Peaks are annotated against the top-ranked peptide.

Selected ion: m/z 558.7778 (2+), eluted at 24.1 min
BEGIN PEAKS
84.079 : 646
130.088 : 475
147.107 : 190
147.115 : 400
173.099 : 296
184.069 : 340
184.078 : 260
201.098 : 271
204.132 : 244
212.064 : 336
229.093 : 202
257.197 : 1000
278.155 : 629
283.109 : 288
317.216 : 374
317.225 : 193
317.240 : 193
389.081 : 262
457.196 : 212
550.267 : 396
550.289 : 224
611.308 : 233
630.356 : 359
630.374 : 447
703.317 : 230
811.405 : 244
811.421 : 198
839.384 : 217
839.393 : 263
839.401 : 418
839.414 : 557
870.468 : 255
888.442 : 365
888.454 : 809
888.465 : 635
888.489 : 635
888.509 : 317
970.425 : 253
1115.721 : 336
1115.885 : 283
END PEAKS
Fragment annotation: 147.115 is y1 | 278.155 is y2 | 888.465 is y7 | 229.093 is b2 | 839.401 is b7 | 970.425 is b8 | 130.088 is y1-NH3 | 212.064 is b2-NH3 | 201.098 is a2 | 811.405 is a7 | 550.267 is precursor-NH3²⁺
Candidate sequences:
  NNPDRLEMK: high
Elemental formula: C45H77N15O16S; Monoisotopic mass: 1115.5393 Da; Precursor mass error: +1.5 ppm; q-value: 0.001; Species: Streptomyces globisporus

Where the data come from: Sampled organism(s): Streptomyces globisporus. Experimental condition: strain: M1 (rhizosphere isolate); material: mycelium (intracellular proteins); time: 3 days; extract: tryptic/Lys-C peptides of TCA-precipitated protein. Protein cleavage by trypsin. MS/MS acquired on TripleTOF 5600.